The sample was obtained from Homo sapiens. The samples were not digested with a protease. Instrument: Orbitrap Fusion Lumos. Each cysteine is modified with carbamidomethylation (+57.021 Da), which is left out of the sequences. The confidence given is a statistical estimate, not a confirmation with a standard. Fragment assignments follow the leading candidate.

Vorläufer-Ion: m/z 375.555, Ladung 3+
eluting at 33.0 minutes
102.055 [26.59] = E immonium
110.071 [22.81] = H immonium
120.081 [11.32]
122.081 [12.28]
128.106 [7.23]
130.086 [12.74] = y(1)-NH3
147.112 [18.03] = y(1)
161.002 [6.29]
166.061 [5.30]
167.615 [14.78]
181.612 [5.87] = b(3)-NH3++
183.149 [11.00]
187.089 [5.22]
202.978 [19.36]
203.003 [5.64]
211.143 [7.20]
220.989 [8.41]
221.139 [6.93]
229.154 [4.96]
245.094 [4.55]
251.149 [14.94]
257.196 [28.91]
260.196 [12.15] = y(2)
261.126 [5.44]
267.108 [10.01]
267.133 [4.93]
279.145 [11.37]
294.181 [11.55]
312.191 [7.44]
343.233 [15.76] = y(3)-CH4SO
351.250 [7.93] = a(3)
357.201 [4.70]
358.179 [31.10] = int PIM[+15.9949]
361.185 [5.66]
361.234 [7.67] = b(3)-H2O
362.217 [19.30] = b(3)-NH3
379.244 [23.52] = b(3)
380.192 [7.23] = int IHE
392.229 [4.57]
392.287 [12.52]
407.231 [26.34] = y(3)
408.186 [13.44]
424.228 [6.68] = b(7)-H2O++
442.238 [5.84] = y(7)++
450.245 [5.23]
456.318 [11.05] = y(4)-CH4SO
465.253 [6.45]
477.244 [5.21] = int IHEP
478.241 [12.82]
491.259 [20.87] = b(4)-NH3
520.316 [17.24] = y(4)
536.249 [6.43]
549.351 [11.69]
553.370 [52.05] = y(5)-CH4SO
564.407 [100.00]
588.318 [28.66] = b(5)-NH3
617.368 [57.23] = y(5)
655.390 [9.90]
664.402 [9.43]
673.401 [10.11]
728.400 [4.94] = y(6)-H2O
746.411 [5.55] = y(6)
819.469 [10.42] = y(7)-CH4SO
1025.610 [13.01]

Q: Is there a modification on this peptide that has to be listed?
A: The answer is yes: oxidation on M7.

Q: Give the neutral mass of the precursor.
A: It is 1123.643 Da, since (m/z − 1.00728) × 3 gives that value.

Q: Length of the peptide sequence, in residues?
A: It contains 9 residues.

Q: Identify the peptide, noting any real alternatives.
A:
1. KIHEPIM[+15.9949]LK, probability 99%

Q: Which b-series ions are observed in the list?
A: b3.

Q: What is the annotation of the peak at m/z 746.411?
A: The peak at m/z 746.411 belongs to y(6), i.e. the last 6 residues (EPIMLK), charge 1+.